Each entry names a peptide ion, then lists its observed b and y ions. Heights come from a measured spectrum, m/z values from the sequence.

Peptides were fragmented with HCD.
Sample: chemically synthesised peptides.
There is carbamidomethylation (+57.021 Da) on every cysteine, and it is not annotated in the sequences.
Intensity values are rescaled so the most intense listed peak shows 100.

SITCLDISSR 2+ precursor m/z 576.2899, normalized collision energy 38
productMz: 175.119 intensity: 26 annotation: y1; productMz: 201.123 intensity: 63 annotation: b2; productMz: 262.151 intensity: 9 annotation: y2; productMz: 289.151 intensity: 1 annotation: y5^2; productMz: 302.171 intensity: 9 annotation: b3; productMz: 349.183 intensity: 33 annotation: y3;
productMz: 425.708 intensity: 4 annotation: y7^2; productMz: 462.267 intensity: 100 annotation: y4; productMz: 476.232 intensity: 1 annotation: y8^2; productMz: 575.286 intensity: 2 annotation: b5; productMz: 577.294 intensity: 82 annotation: y5; productMz: 690.378 intensity: 75 annotation: y6;
productMz: 850.409 intensity: 46 annotation: y7; productMz: 890.429 intensity: 1 annotation: b8; productMz: 951.456 intensity: 86 annotation: y8

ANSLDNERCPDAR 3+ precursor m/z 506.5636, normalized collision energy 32
productMz: 175.119 intensity: 5 annotation: y1; productMz: 186.087 intensity: 20 annotation: b2; productMz: 229.622 intensity: 1 annotation: y4^2; productMz: 246.156 intensity: 100 annotation: y2; productMz: 273.119 intensity: 6 annotation: b3; productMz: 361.183 intensity: 1 annotation: y3;
productMz: 387.687 intensity: 7 annotation: y6^2; productMz: 452.209 intensity: 4 annotation: y7^2; productMz: 458.236 intensity: 6 annotation: y4; productMz: 501.230 intensity: 1 annotation: b5; productMz: 509.230 intensity: 26 annotation: y8^2; productMz: 566.744 intensity: 76 annotation: y9^2;
productMz: 615.273 intensity: 1 annotation: b6; productMz: 618.266 intensity: 4 annotation: y5; productMz: 623.286 intensity: 27 annotation: y10^2; productMz: 666.802 intensity: 91 annotation: y11^2; productMz: 672.286 intensity: 4 annotation: b12^2; productMz: 723.823 intensity: 18 annotation: y12^2

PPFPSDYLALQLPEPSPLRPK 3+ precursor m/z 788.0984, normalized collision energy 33
productMz: 147.113 intensity: 2 annotation: y1; productMz: 244.166 intensity: 3 annotation: y2; productMz: 305.705 intensity: 4 annotation: y5^2; productMz: 342.181 intensity: 4 annotation: b3; productMz: 397.748 intensity: 23 annotation: y7^2; productMz: 510.795 intensity: 18 annotation: y9^2;
productMz: 526.266 intensity: 3 annotation: b5; productMz: 567.338 intensity: 4 annotation: y10^2; productMz: 610.404 intensity: 12 annotation: y5; productMz: 641.293 intensity: 7 annotation: b6; productMz: 697.436 intensity: 2 annotation: y6; productMz: 794.488 intensity: 60 annotation: y7;
productMz: 804.356 intensity: 10 annotation: b7; productMz: 917.440 intensity: 21 annotation: b8; productMz: 923.531 intensity: 7 annotation: y8; productMz: 988.477 intensity: 61 annotation: b9; productMz: 1020.584 intensity: 100 annotation: y9; productMz: 1101.562 intensity: 19 annotation: b10;
productMz: 1133.668 intensity: 9 annotation: y10; productMz: 1229.620 intensity: 16 annotation: b11; productMz: 1261.726 intensity: 5 annotation: y11; productMz: 1342.704 intensity: 6 annotation: b12

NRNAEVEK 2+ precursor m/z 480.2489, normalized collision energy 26
productMz: 147.113 intensity: 57 annotation: y1; productMz: 276.155 intensity: 26 annotation: y2; productMz: 293.141 intensity: 7 annotation: b5^2; productMz: 345.177 intensity: 27 annotation: y6^2; productMz: 375.224 intensity: 22 annotation: y3; productMz: 456.231 intensity: 5 annotation: b4;
productMz: 504.266 intensity: 2 annotation: y4; productMz: 585.274 intensity: 64 annotation: b5; productMz: 684.342 intensity: 70 annotation: b6; productMz: 689.346 intensity: 11 annotation: y6; productMz: 813.385 intensity: 100 annotation: b7

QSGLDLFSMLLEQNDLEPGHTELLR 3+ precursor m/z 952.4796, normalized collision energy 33
productMz: 175.119 intensity: 14 annotation: y1; productMz: 216.098 intensity: 9 annotation: b2; productMz: 273.119 intensity: 7 annotation: b3; productMz: 288.203 intensity: 5 annotation: y2; productMz: 401.287 intensity: 6 annotation: y3; productMz: 413.233 intensity: 5 annotation: y7^2;
productMz: 461.759 intensity: 24 annotation: y8^2; productMz: 501.230 intensity: 6 annotation: b5; productMz: 530.330 intensity: 5 annotation: y4; productMz: 631.377 intensity: 12 annotation: y5; productMz: 761.383 intensity: 7 annotation: b7; productMz: 761.386 intensity: 7 annotation: y13^2;
productMz: 768.436 intensity: 4 annotation: y6; productMz: 825.458 intensity: 7 annotation: y7; productMz: 825.908 intensity: 5 annotation: y14^2; productMz: 882.450 intensity: 7 annotation: y15^2; productMz: 922.510 intensity: 100 annotation: y8; productMz: 1048.028 intensity: 9 annotation: y18^2;
productMz: 1051.553 intensity: 21 annotation: y9; productMz: 1121.562 intensity: 10 annotation: y19^2; productMz: 1164.637 intensity: 15 annotation: y10; productMz: 1205.623 intensity: 6 annotation: b11; productMz: 1279.664 intensity: 8 annotation: y11; productMz: 1393.707 intensity: 13 annotation: y12;
productMz: 1521.766 intensity: 9 annotation: y13; productMz: 1650.808 intensity: 9 annotation: y14

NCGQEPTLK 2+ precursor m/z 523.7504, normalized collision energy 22
productMz: 147.113 intensity: 10 annotation: y1; productMz: 260.197 intensity: 3 annotation: y2; productMz: 275.081 intensity: 76 annotation: b2; productMz: 332.102 intensity: 6 annotation: b3; productMz: 358.203 intensity: 1 annotation: y6^2; productMz: 361.245 intensity: 2 annotation: y3;
productMz: 386.714 intensity: 1 annotation: y7^2; productMz: 458.297 intensity: 33 annotation: y4; productMz: 460.161 intensity: 8 annotation: b4; productMz: 466.729 intensity: 45 annotation: y8^2; productMz: 587.340 intensity: 19 annotation: y5; productMz: 589.203 intensity: 13 annotation: b5;
productMz: 686.256 intensity: 1 annotation: b6; productMz: 715.398 intensity: 11 annotation: y6; productMz: 772.420 intensity: 100 annotation: y7; productMz: 787.304 intensity: 1 annotation: b7; productMz: 900.388 intensity: 4 annotation: b8; productMz: 932.451 intensity: 2 annotation: y8

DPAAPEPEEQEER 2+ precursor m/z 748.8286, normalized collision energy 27
productMz: 175.119 intensity: 7 annotation: y1; productMz: 213.087 intensity: 7 annotation: b2; productMz: 284.124 intensity: 49 annotation: b3; productMz: 355.161 intensity: 44 annotation: b4; productMz: 571.752 intensity: 22 annotation: y9^2; productMz: 581.257 intensity: 6 annotation: b6;
productMz: 607.270 intensity: 14 annotation: y10^2; productMz: 916.401 intensity: 21 annotation: y7; productMz: 1045.443 intensity: 6 annotation: y8; productMz: 1142.496 intensity: 100 annotation: y9; productMz: 1213.533 intensity: 6 annotation: y10